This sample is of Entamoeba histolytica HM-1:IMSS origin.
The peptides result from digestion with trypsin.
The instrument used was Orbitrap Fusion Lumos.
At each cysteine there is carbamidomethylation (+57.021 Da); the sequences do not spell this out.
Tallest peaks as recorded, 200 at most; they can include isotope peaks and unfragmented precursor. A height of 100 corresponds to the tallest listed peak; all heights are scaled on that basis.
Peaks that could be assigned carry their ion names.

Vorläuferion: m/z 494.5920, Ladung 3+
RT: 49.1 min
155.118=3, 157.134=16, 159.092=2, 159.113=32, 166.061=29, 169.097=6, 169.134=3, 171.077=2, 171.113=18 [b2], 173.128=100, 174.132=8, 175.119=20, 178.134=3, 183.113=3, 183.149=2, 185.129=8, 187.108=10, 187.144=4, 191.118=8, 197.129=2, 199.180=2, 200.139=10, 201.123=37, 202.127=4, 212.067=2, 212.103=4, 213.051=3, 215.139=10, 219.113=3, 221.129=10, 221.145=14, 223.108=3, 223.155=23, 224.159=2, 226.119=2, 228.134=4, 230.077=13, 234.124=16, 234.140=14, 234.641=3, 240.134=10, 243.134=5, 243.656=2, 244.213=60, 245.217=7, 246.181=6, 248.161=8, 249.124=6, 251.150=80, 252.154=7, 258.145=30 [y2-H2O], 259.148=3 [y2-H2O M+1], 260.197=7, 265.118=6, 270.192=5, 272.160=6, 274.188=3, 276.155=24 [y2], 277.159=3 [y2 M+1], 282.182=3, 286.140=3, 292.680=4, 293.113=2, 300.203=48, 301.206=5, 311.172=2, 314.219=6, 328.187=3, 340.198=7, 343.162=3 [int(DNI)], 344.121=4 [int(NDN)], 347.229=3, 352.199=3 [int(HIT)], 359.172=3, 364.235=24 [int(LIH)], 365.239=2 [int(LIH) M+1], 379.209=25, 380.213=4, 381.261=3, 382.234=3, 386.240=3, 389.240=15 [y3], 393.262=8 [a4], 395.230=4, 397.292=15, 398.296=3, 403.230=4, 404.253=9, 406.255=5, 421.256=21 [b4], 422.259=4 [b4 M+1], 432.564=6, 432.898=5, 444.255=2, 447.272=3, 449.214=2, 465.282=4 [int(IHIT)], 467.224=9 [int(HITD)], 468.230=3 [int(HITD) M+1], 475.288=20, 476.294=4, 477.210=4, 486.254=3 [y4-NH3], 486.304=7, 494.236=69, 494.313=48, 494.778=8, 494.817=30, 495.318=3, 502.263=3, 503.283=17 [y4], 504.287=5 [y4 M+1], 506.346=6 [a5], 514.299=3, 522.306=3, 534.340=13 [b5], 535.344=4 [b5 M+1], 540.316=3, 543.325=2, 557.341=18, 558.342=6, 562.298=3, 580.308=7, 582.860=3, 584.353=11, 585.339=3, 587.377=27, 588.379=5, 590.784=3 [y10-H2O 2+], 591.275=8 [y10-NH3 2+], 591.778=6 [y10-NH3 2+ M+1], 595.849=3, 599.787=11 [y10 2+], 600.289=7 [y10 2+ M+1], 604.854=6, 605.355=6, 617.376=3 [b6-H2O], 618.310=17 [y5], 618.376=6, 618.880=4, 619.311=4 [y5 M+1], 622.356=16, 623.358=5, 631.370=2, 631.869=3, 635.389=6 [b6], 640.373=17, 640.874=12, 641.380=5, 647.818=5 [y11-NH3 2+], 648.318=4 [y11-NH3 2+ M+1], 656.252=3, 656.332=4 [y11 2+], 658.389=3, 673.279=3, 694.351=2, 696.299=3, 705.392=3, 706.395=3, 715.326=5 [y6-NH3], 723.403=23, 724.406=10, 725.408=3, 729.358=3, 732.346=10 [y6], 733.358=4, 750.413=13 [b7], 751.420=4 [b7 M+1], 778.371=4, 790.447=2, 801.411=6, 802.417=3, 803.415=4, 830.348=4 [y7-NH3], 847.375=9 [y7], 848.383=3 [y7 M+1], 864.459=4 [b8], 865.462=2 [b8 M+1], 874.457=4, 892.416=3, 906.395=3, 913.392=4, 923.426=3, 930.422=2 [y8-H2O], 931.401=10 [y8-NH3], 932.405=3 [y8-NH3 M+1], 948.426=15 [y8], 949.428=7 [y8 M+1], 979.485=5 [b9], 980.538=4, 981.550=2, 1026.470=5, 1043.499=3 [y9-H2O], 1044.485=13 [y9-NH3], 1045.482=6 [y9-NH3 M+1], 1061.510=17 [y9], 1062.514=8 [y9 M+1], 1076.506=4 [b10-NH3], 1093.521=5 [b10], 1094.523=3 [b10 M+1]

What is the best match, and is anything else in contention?
GLIHITDNDNIEK
Match probability: 99%
Other contenders: none

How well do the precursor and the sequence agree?
The mass error is +1.3 ppm, as the calculated m/z is 494.5913.